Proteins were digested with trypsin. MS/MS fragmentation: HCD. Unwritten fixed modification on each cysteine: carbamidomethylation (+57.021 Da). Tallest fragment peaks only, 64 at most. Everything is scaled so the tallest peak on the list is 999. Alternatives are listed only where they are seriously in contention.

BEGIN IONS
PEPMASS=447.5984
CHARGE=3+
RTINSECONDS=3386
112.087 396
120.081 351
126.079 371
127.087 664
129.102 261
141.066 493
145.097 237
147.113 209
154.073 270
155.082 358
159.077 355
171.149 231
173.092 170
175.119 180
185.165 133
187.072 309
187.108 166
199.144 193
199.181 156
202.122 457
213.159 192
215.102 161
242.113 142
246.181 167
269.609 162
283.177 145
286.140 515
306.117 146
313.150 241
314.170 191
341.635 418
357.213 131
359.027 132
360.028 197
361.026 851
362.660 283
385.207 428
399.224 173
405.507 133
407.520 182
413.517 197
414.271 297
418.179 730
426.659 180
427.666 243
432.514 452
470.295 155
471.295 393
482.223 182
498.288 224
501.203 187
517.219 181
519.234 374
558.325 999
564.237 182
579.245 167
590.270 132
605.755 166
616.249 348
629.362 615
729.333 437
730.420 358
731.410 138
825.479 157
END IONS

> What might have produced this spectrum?
ADVVLLTASGPAVK, probability 99%

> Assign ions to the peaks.
y1-H2O 129.102, y1 147.113, a2 159.077, b2 187.072, int(SGP) 242.113, y2 246.181, b3 286.140, int(ASGP) 313.150, int(DVV) 314.170, a4 357.213, b4 385.207, y4 414.271, a5 470.295, y5 471.295, b5 498.288, y6 558.325, y7 629.362, y9-H2O 825.479

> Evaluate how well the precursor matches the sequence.
Theoretical m/z = 447.5976, thus error = +1.7 ppm.

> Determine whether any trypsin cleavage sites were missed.
None were missed.